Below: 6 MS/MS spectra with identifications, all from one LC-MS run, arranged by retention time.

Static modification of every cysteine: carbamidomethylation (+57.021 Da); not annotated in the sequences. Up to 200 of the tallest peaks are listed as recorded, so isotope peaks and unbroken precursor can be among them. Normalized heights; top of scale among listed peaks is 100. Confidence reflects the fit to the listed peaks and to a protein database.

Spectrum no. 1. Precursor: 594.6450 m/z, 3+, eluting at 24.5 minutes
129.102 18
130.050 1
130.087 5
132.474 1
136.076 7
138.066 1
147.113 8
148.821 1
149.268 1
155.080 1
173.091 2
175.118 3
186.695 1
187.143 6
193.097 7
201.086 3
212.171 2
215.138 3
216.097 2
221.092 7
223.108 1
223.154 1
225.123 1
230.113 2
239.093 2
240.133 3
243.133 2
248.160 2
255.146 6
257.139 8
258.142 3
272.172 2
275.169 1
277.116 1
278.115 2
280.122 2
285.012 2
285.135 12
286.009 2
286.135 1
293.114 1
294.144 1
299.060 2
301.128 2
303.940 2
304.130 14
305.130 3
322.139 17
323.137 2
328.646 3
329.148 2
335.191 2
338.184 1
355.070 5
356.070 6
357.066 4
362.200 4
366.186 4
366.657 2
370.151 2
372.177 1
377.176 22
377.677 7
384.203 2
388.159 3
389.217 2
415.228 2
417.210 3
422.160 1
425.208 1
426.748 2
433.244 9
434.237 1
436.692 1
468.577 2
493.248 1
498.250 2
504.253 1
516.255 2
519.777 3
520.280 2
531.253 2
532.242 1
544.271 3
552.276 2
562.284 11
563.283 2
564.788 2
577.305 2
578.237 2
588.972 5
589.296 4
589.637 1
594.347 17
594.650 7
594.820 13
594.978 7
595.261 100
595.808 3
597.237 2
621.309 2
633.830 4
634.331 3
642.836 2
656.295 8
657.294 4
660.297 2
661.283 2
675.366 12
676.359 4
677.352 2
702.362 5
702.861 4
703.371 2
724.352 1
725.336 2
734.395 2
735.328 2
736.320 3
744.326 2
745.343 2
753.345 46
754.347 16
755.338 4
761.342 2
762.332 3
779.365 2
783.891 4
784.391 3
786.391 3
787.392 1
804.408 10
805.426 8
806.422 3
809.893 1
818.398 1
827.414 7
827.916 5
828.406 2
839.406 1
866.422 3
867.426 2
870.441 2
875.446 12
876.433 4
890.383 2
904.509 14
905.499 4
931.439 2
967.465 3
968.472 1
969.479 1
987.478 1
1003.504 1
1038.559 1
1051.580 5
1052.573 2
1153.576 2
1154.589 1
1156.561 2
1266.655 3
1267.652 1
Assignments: y1 = 147.113, y2 = 248.160, y3 = 335.191, y4 = 498.250, y7 2+ = 426.748, y9 = 1038.559, y9 2+ = 519.777, y10 = 1153.576, y10 2+ = 577.305, y11 = 1266.655, y11 2+ = 633.830, y12 2+ = 702.362, y12 3+ = 468.577, y13 2+ = 783.891, y14 2+ = 827.414, b4 = 516.255, b11 2+ = 642.836, b12 2+ = 724.352, b14 2+ = 818.398, y1-H2O = 129.102, y1-NH3 = 130.087, b14-NH3 2+ = 809.893, p-NH3 3+ = 588.972, immonium Y = 136.076, y9 2+ M+1 = 520.280, y11 2+ M+1 = 634.331, y12 2+ M+1 = 702.861, y13 2+ M+1 = 784.391, y14 2+ M+1 = 827.916, y10 M+1 = 1154.589, y11 M+1 = 1267.652
Candidate peptides: {"KSYHIDADRVVYSTK": "fairly confident"}
Modifications: none | Formula: C79H124N22O25 | Mass error: +1.3 ppm | Backbone bonds with an ion: 11 of 14 | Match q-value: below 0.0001 | From protein: AMP deaminase 1 (Ampd1, Q3V1D3) | Location: 319-333

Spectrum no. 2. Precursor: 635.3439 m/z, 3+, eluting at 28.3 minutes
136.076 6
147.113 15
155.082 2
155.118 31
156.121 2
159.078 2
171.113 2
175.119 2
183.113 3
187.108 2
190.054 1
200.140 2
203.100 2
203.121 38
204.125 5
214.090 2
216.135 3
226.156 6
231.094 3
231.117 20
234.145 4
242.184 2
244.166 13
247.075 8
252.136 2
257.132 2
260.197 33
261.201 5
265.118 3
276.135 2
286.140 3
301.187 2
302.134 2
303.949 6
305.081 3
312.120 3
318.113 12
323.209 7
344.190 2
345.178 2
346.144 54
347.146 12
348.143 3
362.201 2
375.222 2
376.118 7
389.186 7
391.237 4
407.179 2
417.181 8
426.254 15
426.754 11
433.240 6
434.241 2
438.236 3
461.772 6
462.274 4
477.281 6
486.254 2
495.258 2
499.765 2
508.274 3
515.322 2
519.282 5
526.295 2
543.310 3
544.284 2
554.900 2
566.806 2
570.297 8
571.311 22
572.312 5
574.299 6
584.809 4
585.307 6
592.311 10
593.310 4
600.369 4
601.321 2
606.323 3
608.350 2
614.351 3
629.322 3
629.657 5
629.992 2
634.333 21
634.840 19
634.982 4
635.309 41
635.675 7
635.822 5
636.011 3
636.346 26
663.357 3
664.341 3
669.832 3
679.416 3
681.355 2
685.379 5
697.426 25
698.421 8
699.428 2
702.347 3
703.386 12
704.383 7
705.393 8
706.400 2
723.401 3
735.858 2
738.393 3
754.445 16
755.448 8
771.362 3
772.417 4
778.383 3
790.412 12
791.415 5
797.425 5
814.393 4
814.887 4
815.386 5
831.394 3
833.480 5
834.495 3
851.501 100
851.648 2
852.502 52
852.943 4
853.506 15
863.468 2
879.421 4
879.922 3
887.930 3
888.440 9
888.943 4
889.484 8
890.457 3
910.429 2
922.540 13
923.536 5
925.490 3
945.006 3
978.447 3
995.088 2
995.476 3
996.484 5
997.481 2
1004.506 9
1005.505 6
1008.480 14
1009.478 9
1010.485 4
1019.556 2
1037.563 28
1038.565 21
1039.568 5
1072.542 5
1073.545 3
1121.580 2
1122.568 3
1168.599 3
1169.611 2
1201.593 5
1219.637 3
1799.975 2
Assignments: y1 = 147.113, y2 = 244.166, y3 = 391.237, y5 = 606.323, y6 = 703.386, y7 = 790.412, y8 = 889.484, y9 = 1004.506, y10 2+ = 566.806, y11 = 1219.637, y13 2+ = 681.355, y16 2+ = 852.943, b2 = 200.140, b3 = 301.187, b5 = 543.310, b6 = 614.351, b7 = 685.379, b8 = 772.417, b10 2+ = 508.274, b12 2+ = 601.321, y2-H2O = 226.156, b2-NH3 = 183.113, b5-NH3 = 526.295, b10-NH3 2+ = 499.765, b12-H2O 2+ = 592.311, a5 = 515.322, p-NH3 3+ = 629.657, p-NH3 3+ M+1 = 629.992, y6 M+1 = 704.383, y7 M+1 = 791.415, y9 M+1 = 1005.505
Candidate peptides: {"KATEIAASKDVSPSQFPK": "confident"}
Modifications: none | Formula: C84H138N22O28 | Mass error: +2.5 ppm | Backbone bonds with an ion: 14 of 17 | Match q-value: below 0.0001 | From protein: Nascent polypeptide-associated complex subunit alpha, muscle-specific form (Naca, P70670) | Location: 918-935
Probable co-eluting peptide: KFSAMHEFQNLHAQSK/3 at m/z 634.98, with y2 = 234.145, y3 = 362.201, y4 = 433.240, b4 = 434.241, y5 = 570.297, y7 = 797.425, y8 = 925.490, b8 = 978.447, y10 = 1201.593

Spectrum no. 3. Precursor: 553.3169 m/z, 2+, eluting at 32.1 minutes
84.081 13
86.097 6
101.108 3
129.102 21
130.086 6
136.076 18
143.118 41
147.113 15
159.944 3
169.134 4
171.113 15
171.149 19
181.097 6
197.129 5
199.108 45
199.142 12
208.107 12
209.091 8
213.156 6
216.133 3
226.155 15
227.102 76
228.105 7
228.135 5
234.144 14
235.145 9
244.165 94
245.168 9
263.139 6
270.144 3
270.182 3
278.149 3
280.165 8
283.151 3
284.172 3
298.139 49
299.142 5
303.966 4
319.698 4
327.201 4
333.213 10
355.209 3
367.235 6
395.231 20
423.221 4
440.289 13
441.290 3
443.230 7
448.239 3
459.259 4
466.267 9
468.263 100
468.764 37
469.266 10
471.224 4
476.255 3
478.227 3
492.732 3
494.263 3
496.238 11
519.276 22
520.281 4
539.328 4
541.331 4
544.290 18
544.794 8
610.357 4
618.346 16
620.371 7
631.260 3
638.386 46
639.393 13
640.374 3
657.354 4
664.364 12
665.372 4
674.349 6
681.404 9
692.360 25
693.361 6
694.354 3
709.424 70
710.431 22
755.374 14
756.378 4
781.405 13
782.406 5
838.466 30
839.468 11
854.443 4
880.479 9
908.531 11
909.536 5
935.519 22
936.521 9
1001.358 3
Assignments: y1 = 147.113, y2 = 244.165, y4 = 440.289, y5 = 541.331, y6 = 638.386, y6 2+ = 319.698, y7 = 709.424, y8 = 838.466, y9 = 935.519, y9 2+ = 468.263, b2 = 171.113, y1-H2O = 129.102, y1-NH3 = 130.086, y2-H2O = 226.155, y6-H2O = 620.371, y9-H2O 2+ = 459.259, a2 = 143.118, internal VP-CO = 169.134, internal PT-H2O = 181.097, internal VP = 197.129, internal PT = 199.108, internal PE-H2O = 209.091, internal PE = 227.102, internal APT = 270.144, internal PEA = 298.139, internal PTPV = 395.231, internal PEAPT = 496.238, immonium K-NH3 = 84.081, immonium K = 101.108, internal PE M+1 = 228.105, y2 M+1 = 245.168, internal PEA M+1 = 299.142, y4 M+1 = 441.290, y9 2+ M+1 = 468.764, y9 2+ M+2 = 469.266, y6 M+1 = 639.393, y7 M+1 = 710.431, y8 M+1 = 839.468, y9 M+1 = 936.521
Candidate peptides: {"AVPEAPTPVPK": "confident"}
Modifications: none | Formula: C51H84N12O15 | Mass error: +1.2 ppm | Backbone bonds with an ion: 8 of 10 | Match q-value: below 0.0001 | From protein: Titin (Ttn, A2ASS6) | Location: 11211-11221
Probable co-eluting peptide: QPVYVADVSK/2 at m/z 553.30, with y2 = 234.144, y3 = 333.213, y4 = 448.239, y5 = 519.276, y6 = 618.346, y7 = 781.405, y8 = 880.479

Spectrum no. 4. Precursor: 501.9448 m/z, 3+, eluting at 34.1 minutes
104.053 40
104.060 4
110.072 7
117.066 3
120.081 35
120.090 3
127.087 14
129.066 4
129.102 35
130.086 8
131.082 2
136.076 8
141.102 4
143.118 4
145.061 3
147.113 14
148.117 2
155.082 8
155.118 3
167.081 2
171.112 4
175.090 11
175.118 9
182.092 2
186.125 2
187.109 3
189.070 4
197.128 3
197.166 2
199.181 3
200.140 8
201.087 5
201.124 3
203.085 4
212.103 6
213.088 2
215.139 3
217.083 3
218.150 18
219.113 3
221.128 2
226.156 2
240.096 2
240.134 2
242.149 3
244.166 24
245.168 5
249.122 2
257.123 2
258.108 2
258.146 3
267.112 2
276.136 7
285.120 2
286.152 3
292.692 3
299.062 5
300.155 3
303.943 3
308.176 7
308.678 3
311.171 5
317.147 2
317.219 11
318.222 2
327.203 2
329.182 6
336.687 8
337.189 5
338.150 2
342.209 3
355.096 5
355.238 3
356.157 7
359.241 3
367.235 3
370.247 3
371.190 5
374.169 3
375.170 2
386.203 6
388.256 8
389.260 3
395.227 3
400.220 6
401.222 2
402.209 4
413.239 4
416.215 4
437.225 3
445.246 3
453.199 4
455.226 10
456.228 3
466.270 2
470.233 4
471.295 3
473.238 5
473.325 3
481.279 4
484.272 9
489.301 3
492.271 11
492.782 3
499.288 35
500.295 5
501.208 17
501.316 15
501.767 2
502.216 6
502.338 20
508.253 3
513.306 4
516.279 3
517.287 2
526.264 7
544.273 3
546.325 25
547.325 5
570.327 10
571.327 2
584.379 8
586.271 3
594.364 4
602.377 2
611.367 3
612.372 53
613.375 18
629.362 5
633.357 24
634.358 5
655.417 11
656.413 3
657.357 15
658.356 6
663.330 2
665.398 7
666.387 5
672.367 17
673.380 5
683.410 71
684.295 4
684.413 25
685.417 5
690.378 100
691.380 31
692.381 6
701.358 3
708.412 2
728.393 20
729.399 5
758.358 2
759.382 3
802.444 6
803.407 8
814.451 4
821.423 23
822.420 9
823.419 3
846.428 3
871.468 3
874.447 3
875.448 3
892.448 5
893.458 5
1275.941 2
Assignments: y1 = 147.113, y2 = 218.150, y3 = 317.219, y4 = 388.256, y5 = 489.301, y6 = 546.325, y7 = 633.357, y8 = 690.378, y9 = 821.423, b2 = 200.140, b3 = 329.182, b5 = 499.288, b6 = 612.372, b7 = 683.410, b7 2+ = 342.209, b8 = 814.451, b9 = 871.468, y1-H2O = 129.102, y1-NH3 = 130.086, y2-NH3 = 201.124, y4-H2O = 370.247, y5-H2O = 471.295, y7-H2O 2+ = 308.176, y8-H2O = 672.367, y8-H2O 2+ = 336.687, y9-H2O = 803.407, y9-H2O 2+ = 402.209, y10-H2O = 874.447, b3-H2O = 311.171, b5-H2O = 481.279, b6-H2O = 594.364, b7-H2O = 665.398, b7-NH3 = 666.387, a6 = 584.379, a7 = 655.417, internal GS-CO = 117.066, internal IG-CO = 143.118, internal GS = 145.061, internal IG = 171.112, internal AM-CO = 175.090, internal MG = 189.070, internal AE = 201.087, internal AM = 203.085, internal GIA = 242.149, internal EIG = 300.155, internal SGTA = 317.147, internal AEIG = 371.190, internal EIGI = 413.239, immonium M = 104.053, y1 M+1 = 148.117, y7-H2O 2+ M+1 = 308.678, y3 M+1 = 318.222, y8-H2O 2+ M+1 = 337.189, y4 M+1 = 389.260, b5 M+1 = 500.295, y6 M+1 = 547.325, b6 M+1 = 613.375, y7 M+1 = 634.358, b7 M+1 = 684.413, b7 M+2 = 685.417, y8 M+1 = 691.380, y8 M+2 = 692.381, y9 M+1 = 822.420, y9 M+2 = 823.419, y10-H2O M+1 = 875.448
Candidate peptides: {"KAEIGIAMGSGTAVAK": "confident"}
Modifications: none | Formula: C64H114N18O21S | Mass error: -0.1 ppm | Backbone bonds with an ion: 13 of 15 | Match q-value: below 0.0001

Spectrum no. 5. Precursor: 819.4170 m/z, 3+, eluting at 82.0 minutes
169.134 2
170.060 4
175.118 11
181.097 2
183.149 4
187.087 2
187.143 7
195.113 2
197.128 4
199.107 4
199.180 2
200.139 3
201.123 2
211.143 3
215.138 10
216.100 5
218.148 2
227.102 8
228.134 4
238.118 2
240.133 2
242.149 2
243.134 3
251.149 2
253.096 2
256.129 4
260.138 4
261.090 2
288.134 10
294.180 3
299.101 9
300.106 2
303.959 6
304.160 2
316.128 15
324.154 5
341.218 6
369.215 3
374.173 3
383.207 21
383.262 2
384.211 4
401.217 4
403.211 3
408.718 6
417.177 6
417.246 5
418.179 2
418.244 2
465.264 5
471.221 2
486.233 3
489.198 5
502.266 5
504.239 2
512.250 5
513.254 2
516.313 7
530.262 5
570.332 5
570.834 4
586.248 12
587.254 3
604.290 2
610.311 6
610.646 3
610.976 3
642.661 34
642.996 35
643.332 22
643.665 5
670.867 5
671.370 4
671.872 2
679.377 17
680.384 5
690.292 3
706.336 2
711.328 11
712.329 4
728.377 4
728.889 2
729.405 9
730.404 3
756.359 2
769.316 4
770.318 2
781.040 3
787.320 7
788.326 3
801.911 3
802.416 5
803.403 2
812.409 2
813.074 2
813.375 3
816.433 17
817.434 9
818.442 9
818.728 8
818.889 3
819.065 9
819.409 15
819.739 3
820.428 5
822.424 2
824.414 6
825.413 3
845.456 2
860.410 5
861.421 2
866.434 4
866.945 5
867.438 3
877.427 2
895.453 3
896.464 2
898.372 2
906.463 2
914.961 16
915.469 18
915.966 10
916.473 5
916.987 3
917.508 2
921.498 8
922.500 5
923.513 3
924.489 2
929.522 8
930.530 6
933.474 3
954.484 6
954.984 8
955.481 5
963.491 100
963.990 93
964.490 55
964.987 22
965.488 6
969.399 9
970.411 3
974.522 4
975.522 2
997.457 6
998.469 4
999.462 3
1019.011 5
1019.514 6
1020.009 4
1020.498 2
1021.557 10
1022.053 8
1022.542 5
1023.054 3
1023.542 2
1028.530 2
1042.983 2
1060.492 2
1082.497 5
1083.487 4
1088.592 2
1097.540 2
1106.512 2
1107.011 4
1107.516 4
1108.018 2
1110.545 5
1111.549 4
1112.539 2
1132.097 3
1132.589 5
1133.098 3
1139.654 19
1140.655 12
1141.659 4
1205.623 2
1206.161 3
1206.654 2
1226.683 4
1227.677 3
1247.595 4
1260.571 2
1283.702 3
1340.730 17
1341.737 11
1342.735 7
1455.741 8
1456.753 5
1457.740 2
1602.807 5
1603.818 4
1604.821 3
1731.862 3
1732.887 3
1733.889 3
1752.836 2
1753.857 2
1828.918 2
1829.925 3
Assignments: y1 = 175.118, y2 = 304.160, y3 = 417.246, y4 = 516.313, y5 = 679.377, y6 = 816.433, y6 2+ = 408.718, y7 = 929.522, y7 2+ = 465.264, y9 = 1139.654, y9 2+ = 570.332, y10 = 1226.683, y11 = 1283.702, y12 = 1340.730, y12 2+ = 670.867, y13 = 1455.741, y13 2+ = 728.377, y14 = 1602.807, y14 2+ = 801.911, y15 = 1731.862, y15 2+ = 866.434, y16 = 1828.918, y16 2+ = 914.961, y17 2+ = 963.491, b2 = 215.138, b3 = 401.217, b4 = 530.262, y16-NH3 2+ = 906.463, y17-H2O 2+ = 954.484, y17-NH3 2+ = 954.984, y18-H2O 2+ = 1019.011, y19-NH3 2+ = 1112.539, b2-H2O = 197.128, b3-H2O = 383.207, b4-H2O = 512.250, a2 = 187.143, a4 = 502.266, p-H2O 3+ = 813.074, internal PI-CO = 183.149, internal PP = 195.113, internal EP-CO = 199.107, internal PI = 211.143, internal EP = 227.102, internal LE = 243.134, internal LH = 251.149, internal TW-CO = 260.138, internal TW = 288.134, internal WE = 316.128, internal EPP = 324.154, internal PEF = 374.173, internal TWE = 417.177, internal PPEF = 471.221, internal PEFD = 489.198, internal PPEFD = 586.248, b3-H2O M+1 = 384.211, internal TWE M+1 = 418.179, b4-H2O M+1 = 513.254, y9 2+ M+1 = 570.834, internal PPEFD M+1 = 587.254, y12 2+ M+1 = 671.370, y12 2+ M+2 = 671.872, y5 M+1 = 680.384, y14 2+ M+1 = 802.416, y6 M+1 = 817.434, y6 M+2 = 818.442, y16 2+ M+1 = 915.469, y16 2+ M+2 = 915.966, y16 2+ M+3 = 916.473, y7 M+1 = 930.530, y17-NH3 2+ M+1 = 955.481, y17 2+ M+1 = 963.990, y17 2+ M+2 = 964.490, y17 2+ M+3 = 964.987, y18-H2O 2+ M+1 = 1019.514, y18-H2O 2+ M+2 = 1020.009, y9 M+1 = 1140.655, y9 M+2 = 1141.659, y10 M+1 = 1227.677, y12 M+1 = 1341.737, y12 M+2 = 1342.735, y13 M+1 = 1456.753, y14 M+1 = 1603.818, y14 M+2 = 1604.821, y16 M+1 = 1829.925
Candidate peptides: {"LTWEPPEFDGGSPILHYVLER as its M+1 isotope": "fairly confident"}
Modifications: none | Formula: C115H167N27O33 | Backbone bonds with an ion: 18 of 20

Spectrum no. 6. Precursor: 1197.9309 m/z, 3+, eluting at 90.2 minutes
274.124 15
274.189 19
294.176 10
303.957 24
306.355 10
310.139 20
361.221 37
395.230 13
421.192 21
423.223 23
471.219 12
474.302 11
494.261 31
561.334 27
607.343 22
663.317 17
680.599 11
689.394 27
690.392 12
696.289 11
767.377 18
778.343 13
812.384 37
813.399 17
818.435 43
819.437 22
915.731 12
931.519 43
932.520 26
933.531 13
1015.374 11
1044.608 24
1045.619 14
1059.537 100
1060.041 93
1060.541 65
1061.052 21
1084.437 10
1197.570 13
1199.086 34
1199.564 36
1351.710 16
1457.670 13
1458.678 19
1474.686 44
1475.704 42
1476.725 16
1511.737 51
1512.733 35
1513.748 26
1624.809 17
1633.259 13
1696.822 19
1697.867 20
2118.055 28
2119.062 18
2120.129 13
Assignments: y2 = 274.189, y3 = 361.221, y4 = 474.302, y5 = 561.334, y6 = 689.394, y7 = 818.435, y8 = 931.519, y9 = 1044.608, y11 = 1351.710, y12 = 1511.737, y13 = 1624.809, y18 = 2118.055, y18 2+ = 1059.537, b2 = 274.124, b3 = 421.192, b5 = 663.317, b13 = 1474.686, b13-NH3 = 1457.670, internal PPD = 310.139, internal PPDL = 423.223, internal PTSNA = 471.219, internal PPDLA = 494.261, internal PPDLAI = 607.343, y6 M+1 = 690.392, y7 M+1 = 819.437, y8 M+1 = 932.520, y8 M+2 = 933.531, y9 M+1 = 1045.619, y18 2+ M+1 = 1060.041, y18 2+ M+2 = 1060.541, b13-NH3 M+1 = 1458.678, y12 M+1 = 1512.733, y12 M+2 = 1513.748, y18 M+1 = 2119.062
Candidate peptides: {"LCFLEPTSNAQNVPPDLAICCFILEQSLSVR": "confident"}
Modifications: only the fixed ones | Formula: C157H251N41O49S3 | Mass error: +3.8 ppm | Backbone bonds with an ion: 15 of 30 | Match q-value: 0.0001 | From protein: Ryanodine receptor 1 (Ryr1, E9PZQ0) | Location: 47-77

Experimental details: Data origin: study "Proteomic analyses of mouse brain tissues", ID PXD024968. The sample was obtained from Mus musculus. Tissue proteins run briefly into an SDS-PAGE gel, single band excised, trypsin digested; label-free shotgun LC-MS/MS on a Q Exactive HF; Mascot search against mouse SwissProt. Proteolysis: trypsin. The instrument in this experiment was Q Exactive HF; ions were fragmented by HCD.